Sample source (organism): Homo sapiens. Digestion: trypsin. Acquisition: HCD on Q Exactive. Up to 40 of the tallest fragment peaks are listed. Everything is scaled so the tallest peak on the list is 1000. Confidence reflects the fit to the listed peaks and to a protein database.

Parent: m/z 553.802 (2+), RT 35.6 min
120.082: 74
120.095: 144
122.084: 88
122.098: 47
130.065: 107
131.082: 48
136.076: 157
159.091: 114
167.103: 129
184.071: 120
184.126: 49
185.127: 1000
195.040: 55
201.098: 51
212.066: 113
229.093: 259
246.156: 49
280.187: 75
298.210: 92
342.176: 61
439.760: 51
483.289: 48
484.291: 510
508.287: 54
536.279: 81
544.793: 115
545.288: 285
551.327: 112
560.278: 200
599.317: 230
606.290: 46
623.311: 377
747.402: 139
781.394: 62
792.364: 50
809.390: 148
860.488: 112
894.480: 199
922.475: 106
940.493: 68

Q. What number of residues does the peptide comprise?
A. A total of 8 residues.

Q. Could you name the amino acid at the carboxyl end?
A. That is arginine (R).

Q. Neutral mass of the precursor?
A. By the relation M = (m/z − 1.00728) × 2, M is 1105.589 Da.

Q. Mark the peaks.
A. [(185.127, "y1 +R(+10.01)"), (298.210, "y2 +L"), (484.291, "y3 +W"), (599.317, "y4 +D"), (439.760, "y6^2 +LR(+10.01)"), (229.093, "b2 +NN"), (342.176, "b3 +L"), (508.287, "b4 +R(+10.01)"), (623.311, "b5 +D"), (809.390, "b6 +W"), (922.475, "b7 +L"), (860.488, "y6-H2O"), (212.066, "b2-NH3"), (606.290, "b5-NH3"), (792.364, "b6-NH3"), (201.098, "a2"), (781.394, "a6"), (894.480, "a7"), (544.793, "prec-H2O^2"), (545.288, "prec-NH3^2"), (159.091, "W immonium")]

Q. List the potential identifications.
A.
  NNLR(+10.01)DWLR(+10.01), confident

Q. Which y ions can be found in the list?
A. y1, y2, y3, y4 and y6.

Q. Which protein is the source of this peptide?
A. Large ribosomal subunit protein eL22 (RPL22, P35268), residues 94 to 101; number of other genes with the same peptide: 1.

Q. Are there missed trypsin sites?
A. No.